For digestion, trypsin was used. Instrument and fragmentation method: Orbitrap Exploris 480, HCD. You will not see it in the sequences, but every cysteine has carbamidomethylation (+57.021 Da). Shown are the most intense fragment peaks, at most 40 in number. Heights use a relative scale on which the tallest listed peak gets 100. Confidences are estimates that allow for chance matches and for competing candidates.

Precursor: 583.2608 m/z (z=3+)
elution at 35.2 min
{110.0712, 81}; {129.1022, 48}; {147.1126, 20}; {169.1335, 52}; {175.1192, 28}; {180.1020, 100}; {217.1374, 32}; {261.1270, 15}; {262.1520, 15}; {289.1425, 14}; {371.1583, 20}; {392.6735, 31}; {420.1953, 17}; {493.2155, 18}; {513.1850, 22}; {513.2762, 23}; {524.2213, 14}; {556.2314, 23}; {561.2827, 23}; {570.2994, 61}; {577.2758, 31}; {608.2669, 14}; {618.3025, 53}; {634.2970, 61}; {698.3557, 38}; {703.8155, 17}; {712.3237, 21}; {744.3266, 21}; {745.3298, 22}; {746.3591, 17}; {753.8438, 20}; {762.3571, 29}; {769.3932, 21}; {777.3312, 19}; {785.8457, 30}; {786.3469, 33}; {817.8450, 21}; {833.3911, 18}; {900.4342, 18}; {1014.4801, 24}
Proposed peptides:
#1 IM[Oxidation]NGTHNMAQGPAM[Oxidation]SR (confident)
Theoretical neutral mass: 1746.7600 Da
Precursor error: +0.3 ppm
Explained intensity: 57%
Bond coverage: 10 of 15
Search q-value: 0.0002
Neutral mass: 1746.761 Da
Identified fragments: 110.0712 [H immonium]; 570.2994 [y6-CH4SO]; 634.2970 [y6]; 698.3557 [y7-CH4SO]; 786.3469 [y15-CH4SO(2+)+i]; 392.6735 [b7(2+)]; 577.2758 [y5]; 785.8457 [y15-CH4SO(2+)]; 762.3571 [y7]; 175.1192 [y1]; 1014.4801 [y10-CH4SO]; 513.2762 [y5-CH4SO]; 745.3298 [y7-NH3]; 712.3237 [y14-CH4SO(2+)]; 817.8450 [y15(2+)]; 744.3266 [y14(2+)]; 769.3932 [y8-CH4SO]; 900.4342 [y9-CH4SO]; 833.3911 [y8]; 262.1520 [y2]; 261.1270 [b2]; 608.2669 [y11(2+)]; 289.1425 [y5(2+)]